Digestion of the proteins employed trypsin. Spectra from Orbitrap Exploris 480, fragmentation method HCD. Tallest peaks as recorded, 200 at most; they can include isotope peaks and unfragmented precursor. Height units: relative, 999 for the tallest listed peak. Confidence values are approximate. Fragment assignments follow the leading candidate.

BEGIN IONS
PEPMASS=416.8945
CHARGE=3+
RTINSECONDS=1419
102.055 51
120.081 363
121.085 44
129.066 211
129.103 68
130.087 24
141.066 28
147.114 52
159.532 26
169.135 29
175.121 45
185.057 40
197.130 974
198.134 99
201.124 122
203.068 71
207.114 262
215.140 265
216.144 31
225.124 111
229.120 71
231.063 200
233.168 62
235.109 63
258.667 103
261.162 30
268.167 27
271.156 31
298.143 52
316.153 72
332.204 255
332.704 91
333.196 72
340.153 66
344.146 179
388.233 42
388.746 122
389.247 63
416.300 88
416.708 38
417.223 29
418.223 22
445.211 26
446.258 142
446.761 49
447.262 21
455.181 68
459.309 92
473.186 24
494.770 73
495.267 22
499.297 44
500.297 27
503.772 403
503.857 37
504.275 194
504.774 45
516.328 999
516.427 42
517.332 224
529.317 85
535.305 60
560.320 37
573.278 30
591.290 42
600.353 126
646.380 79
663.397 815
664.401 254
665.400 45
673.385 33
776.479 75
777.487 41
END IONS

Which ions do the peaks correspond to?
102.06 = a1+, 120.08 = imm(F), 121.09 = imm(F) isotope, 129.10 = y1-H2O+, 130.09 = y1-NH3+, 147.11 = y1+, 201.12 = internal-ID-CO, 203.07 = internal-DD-CO, 215.14 = a2+, 216.14 = a2+ isotope, 225.12 = b2-H2O+, 229.12 = internal-ID, 231.06 = internal-DD, 233.17 = internal-LF-CO, 258.67 = y5++, 261.16 = internal-LF, 332.20 = y6++, 332.70 = y6++ isotope, 340.15 = b3-H2O+, 344.15 = internal-IDD, 388.75 = y7++, 389.25 = y7++ isotope, 418.22 = internal-FGGR, 446.26 = y8++, 446.76 = y8++ isotope, 447.26 = y8++ 2nd isotope, 455.18 = b4-H2O+, 459.31 = y4+, 473.19 = b4+, 494.77 = y9-H2O++, 495.27 = y9-H2O++ isotope, 499.30 = y5-NH3+, 500.30 = y5-NH3+ isotope, 503.77 = y9++, 504.28 = y9++ isotope, 504.77 = y9++ 2nd isotope, 516.33 = y5+, 517.33 = y5+ isotope, 560.32 = y10++, 646.38 = y6-NH3+, 663.40 = y6+, 664.40 = y6+ isotope, 665.40 = y6+ 2nd isotope, 776.48 = y7+, 777.49 = y7+ isotope

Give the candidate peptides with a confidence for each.
EIDDLFGGRVK, 0.99

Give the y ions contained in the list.
y1, y4, y5, y6, y7, y8, y9 and y10.